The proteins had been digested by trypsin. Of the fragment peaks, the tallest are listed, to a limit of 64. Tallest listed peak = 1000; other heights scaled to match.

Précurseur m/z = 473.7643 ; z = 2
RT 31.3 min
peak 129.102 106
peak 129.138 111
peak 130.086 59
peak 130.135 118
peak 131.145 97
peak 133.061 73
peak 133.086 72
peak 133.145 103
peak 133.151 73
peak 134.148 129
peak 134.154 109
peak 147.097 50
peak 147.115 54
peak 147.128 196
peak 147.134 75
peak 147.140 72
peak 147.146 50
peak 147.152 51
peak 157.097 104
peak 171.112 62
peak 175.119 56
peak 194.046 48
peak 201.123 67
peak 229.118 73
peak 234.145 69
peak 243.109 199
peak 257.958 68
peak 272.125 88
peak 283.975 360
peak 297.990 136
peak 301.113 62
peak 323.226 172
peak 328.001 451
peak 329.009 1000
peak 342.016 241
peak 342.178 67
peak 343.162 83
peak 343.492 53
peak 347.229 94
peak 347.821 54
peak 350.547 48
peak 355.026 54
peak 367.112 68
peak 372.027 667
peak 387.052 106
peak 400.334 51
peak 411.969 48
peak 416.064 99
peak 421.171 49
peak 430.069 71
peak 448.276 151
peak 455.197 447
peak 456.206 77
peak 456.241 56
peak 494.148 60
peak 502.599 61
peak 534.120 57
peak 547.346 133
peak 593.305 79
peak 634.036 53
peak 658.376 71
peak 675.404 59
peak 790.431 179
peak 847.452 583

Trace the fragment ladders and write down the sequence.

The precursor m/z of 473.7643 at charge 2+ translates to a neutral mass of 945.514 Da.

y series, C-terminal end first, starting from the mass of water plus a proton (19.018):
y1 147.115: +128.097 = K
y2 234.145: +87.030 = S
y3 347.229: +113.084 = L/I
y4 448.276: +101.047 = T
y5 547.346: +99.070 = V
y6 675.404: +128.058 = Q
y7 790.431: +115.027 = D
y8 847.452: +57.021 = G
From: last y ion; to: whole peptide (MH+); difference: 99.07 = V

b series, read from the N-terminus, beginning at a proton (1.007):
b? 157.097: +156.090 = tentatively R, or G + V, order unknown
b? 272.125: +115.028 = D

So the match is VGDQVTLSK, and its mass works out to 945.513 Da. The masses do not tell L from I, so that choice is not read from the ladders.

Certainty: confident
Assignments: {"y1": 147.115, "y2": 234.145, "y3": 347.229, "y4": 448.276, "y5": 547.346, "y6": 675.404, "y7": 790.431, "y8": 847.452, "b2": 157.097, "b3": 272.125, "y1-NH3": 130.086, "y6-NH3": 658.376, "a2": 129.102, "internal-GDQ": 301.113, "internal-DQV": 343.162}